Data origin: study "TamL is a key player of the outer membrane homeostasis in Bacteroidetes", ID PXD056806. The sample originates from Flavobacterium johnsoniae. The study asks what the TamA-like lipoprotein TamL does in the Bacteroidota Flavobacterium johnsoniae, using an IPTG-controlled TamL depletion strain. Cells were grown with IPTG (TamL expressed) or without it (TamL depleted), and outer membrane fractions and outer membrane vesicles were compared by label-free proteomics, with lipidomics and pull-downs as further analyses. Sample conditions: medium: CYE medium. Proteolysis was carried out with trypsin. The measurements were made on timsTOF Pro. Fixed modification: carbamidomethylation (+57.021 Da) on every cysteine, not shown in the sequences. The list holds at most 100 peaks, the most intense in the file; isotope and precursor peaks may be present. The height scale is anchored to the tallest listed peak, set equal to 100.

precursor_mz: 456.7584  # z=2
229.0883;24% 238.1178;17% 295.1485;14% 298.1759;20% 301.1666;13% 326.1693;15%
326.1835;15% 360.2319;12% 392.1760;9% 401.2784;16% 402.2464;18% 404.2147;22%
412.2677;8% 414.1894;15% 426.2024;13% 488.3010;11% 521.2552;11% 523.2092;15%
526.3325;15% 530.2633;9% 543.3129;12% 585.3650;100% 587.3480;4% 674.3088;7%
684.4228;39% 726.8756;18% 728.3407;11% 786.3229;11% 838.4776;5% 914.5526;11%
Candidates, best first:
1. GGNVPDLLK, 90%
PTMs: none; Formula: C40H69N11O13; Monoisotopic mass: 911.5076 Da; Error: -5.9 ppm; Cleavages seen: 3 of 8; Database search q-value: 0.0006; From protein: Pyridoxine 5'-phosphate synthase (pdxJ, A5FJ95); Protein positions: 19-27; Species: Flavobacterium johnsoniae; Observed mass: 911.502 Da; Stretches of unproven order: G1-N3, D6-K9
Labelled peaks:
- int. PDL, 326.1693
- y4, 488.3010
- b6-17, 523.2092
- y5, 585.3650
- y6, 684.4228
- y8-17, 838.4776